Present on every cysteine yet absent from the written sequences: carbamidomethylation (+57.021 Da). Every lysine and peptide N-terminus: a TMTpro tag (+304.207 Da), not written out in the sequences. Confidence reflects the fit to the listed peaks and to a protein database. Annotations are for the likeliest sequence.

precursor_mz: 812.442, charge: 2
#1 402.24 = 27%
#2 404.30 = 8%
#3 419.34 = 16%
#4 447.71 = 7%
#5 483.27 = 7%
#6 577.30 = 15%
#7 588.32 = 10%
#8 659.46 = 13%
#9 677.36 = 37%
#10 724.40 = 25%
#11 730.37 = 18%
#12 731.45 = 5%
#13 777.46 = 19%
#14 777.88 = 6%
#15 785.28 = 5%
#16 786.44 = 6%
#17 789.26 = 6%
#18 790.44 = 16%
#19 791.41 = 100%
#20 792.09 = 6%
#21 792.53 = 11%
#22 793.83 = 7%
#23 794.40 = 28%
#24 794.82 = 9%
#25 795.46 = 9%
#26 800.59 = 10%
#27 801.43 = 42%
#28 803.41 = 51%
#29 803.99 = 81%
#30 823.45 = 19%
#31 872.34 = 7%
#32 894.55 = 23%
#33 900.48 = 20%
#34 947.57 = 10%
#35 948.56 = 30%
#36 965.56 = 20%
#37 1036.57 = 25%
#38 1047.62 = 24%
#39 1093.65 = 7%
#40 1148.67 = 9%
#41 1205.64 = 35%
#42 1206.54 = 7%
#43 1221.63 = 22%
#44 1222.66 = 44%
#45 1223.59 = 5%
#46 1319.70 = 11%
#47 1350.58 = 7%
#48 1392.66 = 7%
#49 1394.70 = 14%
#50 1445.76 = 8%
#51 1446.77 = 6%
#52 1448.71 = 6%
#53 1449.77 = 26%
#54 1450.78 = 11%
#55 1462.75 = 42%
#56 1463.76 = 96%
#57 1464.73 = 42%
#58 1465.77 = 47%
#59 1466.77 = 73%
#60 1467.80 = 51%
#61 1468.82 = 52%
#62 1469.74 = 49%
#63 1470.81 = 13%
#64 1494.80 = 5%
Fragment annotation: 402.24 y4; 588.32 y6 +GE; 659.46 y7 +A; 730.37 y8 +A; 801.43 y9 +A; 900.48 y10 +V; 1047.62 y11 +F; 1148.67 y12 +T; 1205.64 y13 +G; 419.34 b1 +N; 577.30 b3 +GT; 724.40 b4 +F; 823.45 b5 +V; 894.55 b6 +A; 965.56 b7 +A; 1036.57 b8 +A; 1093.65 b9 +G; 1222.66 b10 +E; 1350.58 b12 +GA; 1449.77 b13 +V; 947.57 b7-H2O; 948.56 b7-NH3; 803.41 precursor-H2O^2; 731.45 y8 M+1; 1206.54 y13 M+1; 1223.59 b10 M+1; 1450.78 b13 M+1
Candidates:
- NGTFVAAAGEGAVR 0.99
Chemical formula: C64[13C]7H115N19[15N]2O22
Bond coverage: 12 of 13
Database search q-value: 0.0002
Source protein: Transcriptional regulator, GntR family (KY5_1603c, A0A291Q4H2)
Position in protein: 74-87
Taxon: Streptomyces formicae
Precursor neutral mass: 1622.869 Da
Order taken from the database: G11-A12

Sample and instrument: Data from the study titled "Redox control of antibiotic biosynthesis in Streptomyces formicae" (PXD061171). The analysed material came from Streptomyces formicae. Sample conditions: material: whole-cell biomass; medium: SFM agar; time: 5 days growth. Digestion protease: trypsin. Note that the data were acquired on Orbitrap Eclipse with CID fragmentation. MS2 resolution: low (0.5 m/z tolerance).